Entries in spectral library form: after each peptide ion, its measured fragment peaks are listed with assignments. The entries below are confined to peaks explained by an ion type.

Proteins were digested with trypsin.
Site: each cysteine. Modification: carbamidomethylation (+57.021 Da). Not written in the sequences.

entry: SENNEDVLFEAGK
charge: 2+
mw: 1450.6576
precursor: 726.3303
mzs: [275.1669, 331.1210, 404.2092, 428.1360, 445.1575, 551.2755, 557.1777, 561.2706, 574.2067, 664.3586, 671.2219, 672.2056, 682.8215, 763.4375, 771.2655, 788.2994, 878.4594, 884.3621, 1007.4899, 1235.5781, 1451.6576]
intensities: [6, 13, 38, 4, 14, 48, 8, 9, 11, 44, 3, 5, 6, 9, 3, 3, 44, 6, 15, 47, 100]
ion: ["y3", "b3", "y4", "b4-NH3", "b4", "y5", "b5-NH3", "y10++", "b5", "y6", "b6-H2O", "b6-NH3", "y12++", "y7", "b7-NH3", "b7", "y8", "b8-NH3", "y9", "y11", "prec"]
Match probability: 0.99

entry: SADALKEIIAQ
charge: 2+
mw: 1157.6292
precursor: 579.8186
mzs: [358.1786, 427.2509, 458.2232, 586.3293, 701.4164, 715.3549, 828.4427, 885.5331, 923.5206, 941.5322, 1012.5666]
intensities: [7, 6, 14, 14, 13, 83, 100, 12, 6, 42, 17]
ion: ["b7++", "y4-NH3", "b5", "b6", "y6", "b7", "b8", "y8", "b9-H2O", "b9", "b10"]
Match probability: 0.99

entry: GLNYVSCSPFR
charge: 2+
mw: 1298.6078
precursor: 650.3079
mzs: [285.1536, 377.1768, 506.2646, 547.2803, 666.2944, 753.3286, 852.4058, 1015.4622, 1129.5079]
intensities: [10, 6, 15, 19, 48, 100, 31, 21, 6]
ion: ["b3", "y6++", "y4", "b5", "y5", "y6", "y7", "y8", "y9"]
Match probability: 0.99

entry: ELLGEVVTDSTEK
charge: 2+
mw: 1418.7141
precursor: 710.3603
mzs: [215.1340, 225.1220, 243.1291, 276.1506, 286.1369, 300.1542, 338.2116, 356.2214, 377.1950, 395.2219, 399.2233, 413.2347, 464.2309, 504.2420, 524.2650, 532.7526, 542.2775, 579.2548, 623.3317, 641.3453, 645.8444, 680.3047, 722.3939, 740.4130, 779.3730, 878.4417, 1007.4917, 1064.5090, 1177.6013, 1419.7102]
intensities: [9, 4, 39, 5, 6, 22, 9, 11, 6, 24, 18, 11, 18, 4, 24, 9, 21, 22, 18, 33, 6, 60, 7, 9, 100, 59, 10, 19, 8, 57]
ion: ["a2", "b2-H2O", "b2", "y2", "internal GEV", "internal LGE", "b3-H2O", "b3", "y3", "b4-H2O", "internal LGEV", "b4", "y4", "y9++", "b5-H2O", "y10++", "b5", "y5", "b6-H2O", "b6", "y12++", "y6", "b7-H2O", "b7", "y7", "y8", "y9", "y10", "y11", "prec"]
Match probability: 0.99